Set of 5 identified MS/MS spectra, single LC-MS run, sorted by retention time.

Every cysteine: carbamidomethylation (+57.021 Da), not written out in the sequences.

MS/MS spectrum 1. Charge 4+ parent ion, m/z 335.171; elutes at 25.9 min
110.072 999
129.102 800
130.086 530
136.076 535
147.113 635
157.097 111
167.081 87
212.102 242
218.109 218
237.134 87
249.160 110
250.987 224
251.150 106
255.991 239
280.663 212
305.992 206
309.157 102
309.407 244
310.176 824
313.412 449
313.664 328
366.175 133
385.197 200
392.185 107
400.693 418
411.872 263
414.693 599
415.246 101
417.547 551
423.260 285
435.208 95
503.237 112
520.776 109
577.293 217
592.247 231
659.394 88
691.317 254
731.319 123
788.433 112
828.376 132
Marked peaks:
y1+ +K 147.113
y2+ +Y 310.176
y3+ +I 423.260
y4++ +H 280.663
y5+ +V 659.394
y6+ +E 788.433
y9++ +NNH 577.293
y9+++ 385.197
y10+++ +P 417.547
y10++++ 313.412
y1-H2O+ 129.102
y1-NH3+ 130.086
b2-H2O+ 167.081
a2+ 157.097
internal-PN 212.102
internal-VH 237.134
internal-HI 251.150
internal-HEV 366.175
internal-HEVH 503.237
internal-PNNHE 592.247
internal-PNNHEV 691.317
immonium H 110.072
immonium Y 136.076
y10++++ M+1 313.664
Call: SPNNHEVHIYK, 0.99
Modified residues: none
Chemical formula: C59H88N18O18
Protein match: Actin-related protein 2/3 complex subunit 1A (ARPC1A, Q92747)
Order taken from the database: N3-H5

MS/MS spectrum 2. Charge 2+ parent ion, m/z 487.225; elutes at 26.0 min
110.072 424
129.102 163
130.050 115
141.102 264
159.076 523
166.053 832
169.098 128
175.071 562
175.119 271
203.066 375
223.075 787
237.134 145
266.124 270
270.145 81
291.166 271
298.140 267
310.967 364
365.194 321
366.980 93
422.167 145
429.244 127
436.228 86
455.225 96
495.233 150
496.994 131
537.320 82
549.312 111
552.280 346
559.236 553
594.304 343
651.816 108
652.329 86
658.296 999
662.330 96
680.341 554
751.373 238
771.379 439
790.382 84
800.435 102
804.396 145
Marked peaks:
y1+ +M[+15.9949] 166.053
y2+ +G 223.075
y4+ +QA 422.167
y5+ +H 559.236
y6+ +V 658.296
y7+ +I 771.379
b2+ +DS 203.066
b5+ +IVH 552.280
b6+ +Q 680.341
b7+ +A 751.373
y2-CH4SO+ 159.076
y5-CH4SO+ 495.233
b3-H2O+ 298.140
b6-H2O+ 662.330
b8-H2O+ 790.382
a2+ 175.071
parent-CH4SO++ 455.225
internal-VH 237.134
internal-HQ 266.124
internal-VHQ 365.194
internal-VHQA 436.228
immonium H 110.072
Call: DSIVHQAGM[+15.9949], 0.99
Modified residues: oxidation on M9
Chemical formula: C39H64N12O15S
Protein match: Actin-related protein 2/3 complex subunit 2 (ARPC2, O15144)
Order taken from the database: D1-S2

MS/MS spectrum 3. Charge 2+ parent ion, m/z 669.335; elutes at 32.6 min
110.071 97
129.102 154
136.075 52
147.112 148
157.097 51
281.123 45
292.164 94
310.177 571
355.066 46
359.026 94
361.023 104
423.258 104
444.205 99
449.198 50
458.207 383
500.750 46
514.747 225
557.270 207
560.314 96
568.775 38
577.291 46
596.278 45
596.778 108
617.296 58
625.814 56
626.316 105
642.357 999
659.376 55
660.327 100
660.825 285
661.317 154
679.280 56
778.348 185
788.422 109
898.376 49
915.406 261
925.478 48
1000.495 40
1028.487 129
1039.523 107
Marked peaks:
y1+ +K 147.112
y2+ +Y 310.177
y3+ +I 423.258
y4+ +H 560.314
y5+ +V 659.376
y6+ +E 788.422
y7+ +H 925.478
y8+ +N 1039.523
y9++ +N 577.291
y10++ +P 625.814
b6+ 679.280
b7+ +V 778.348
b8+ +H 915.406
b8++ 458.207
b9+ +I 1028.487
b9++ 514.747
b10++ +Y 596.278
y1-H2O+ 129.102
y2-H2O+ 292.164
y5-NH3+ 642.357
y9-NH3++ 568.775
y10-NH3++ 617.296
b3-H2O+ 281.123
b8-NH3+ 898.376
b8-H2O++ 449.198
a2+ 157.097
a9+ 1000.495
parent-H2O++ 660.327
parent-NH3++ 660.825
immonium H 110.071
immonium Y 136.075
Call: SPNNHEVHIYK, 0.99
Modified residues: none
Chemical formula: C59H88N18O18
Protein match: Actin-related protein 2/3 complex subunit 1A (ARPC1A, Q92747)
Order taken from the database: none

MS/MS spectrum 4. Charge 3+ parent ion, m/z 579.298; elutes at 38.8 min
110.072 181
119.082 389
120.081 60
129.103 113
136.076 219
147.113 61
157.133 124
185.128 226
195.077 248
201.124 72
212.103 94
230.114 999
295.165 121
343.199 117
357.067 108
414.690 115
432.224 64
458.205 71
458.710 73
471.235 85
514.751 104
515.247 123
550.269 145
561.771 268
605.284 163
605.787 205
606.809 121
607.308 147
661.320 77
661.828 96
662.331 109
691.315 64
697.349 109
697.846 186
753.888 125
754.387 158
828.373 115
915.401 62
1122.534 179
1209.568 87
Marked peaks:
y2+ +IY 295.165
y3+ +H 432.224
y9+ 1122.534
y9++ 561.771
y10+ +S 1209.568
y10++ 605.284
y11++ +L 661.828
y12++ +A 697.349
y13++ +I 753.888
b2+ +TQ 230.114
b3+ +I 343.199
b2-H2O+ 212.103
internal-IA-CO 157.133
internal-IA 185.128
internal-LS 201.124
internal-PNNHEV 691.315
immonium H 110.072
immonium Y 136.076
y10++ M+1 605.787
y11++ M+1 662.331
y13++ M+1 754.387
Call: TQIALSPNNHEVHIY, 0.99
Modified residues: none
Chemical formula: C77H118N22O24
Protein match: Actin-related protein 2/3 complex subunit 1A (ARPC1A, Q92747)
Order taken from the database: T1-Q2, P7-V12, I14-Y15

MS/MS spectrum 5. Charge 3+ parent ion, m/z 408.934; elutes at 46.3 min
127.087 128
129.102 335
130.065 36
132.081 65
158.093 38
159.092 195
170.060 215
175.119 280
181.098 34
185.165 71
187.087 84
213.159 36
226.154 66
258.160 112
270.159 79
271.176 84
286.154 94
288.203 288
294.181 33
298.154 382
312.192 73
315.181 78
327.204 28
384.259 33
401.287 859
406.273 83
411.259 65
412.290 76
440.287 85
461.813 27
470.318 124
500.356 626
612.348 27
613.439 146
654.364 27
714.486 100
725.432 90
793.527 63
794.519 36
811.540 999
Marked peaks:
y1+ +R 175.119
y2+ +L 288.203
y3+ +I 401.287
y4+ +V 500.356
y5+ +L 613.439
y6+ +T 714.486
y7+ +P 811.540
y7++ 406.273
y8++ +K 470.318
b2+ +VW 286.154
b5+ +KPT 612.348
b6+ +L 725.432
y1-NH3+ 158.093
y2-NH3+ 271.176
y3-NH3+ 384.259
y7-H2O+ 793.527
y7-NH3+ 794.519
a2+ 258.160
internal-LV-CO 185.165
internal-LV 213.159
internal-KP 226.154
internal-PTL-H2O 294.181
internal-PTL 312.192
internal-WK 315.181
internal-KPT 327.204
internal-PTLV 411.259
internal-KPTL 440.287
immonium W 159.092
Call: VWKPTLVILR, 0.99
Modified residues: none
Chemical formula: C60H101N15O12
Protein match: Actin-related protein 2/3 complex subunit 1A (ARPC1A, Q92747)
Order taken from the database: V1-W2

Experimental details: The sample was prepared from Homo sapiens. Fragmentation type: HCD.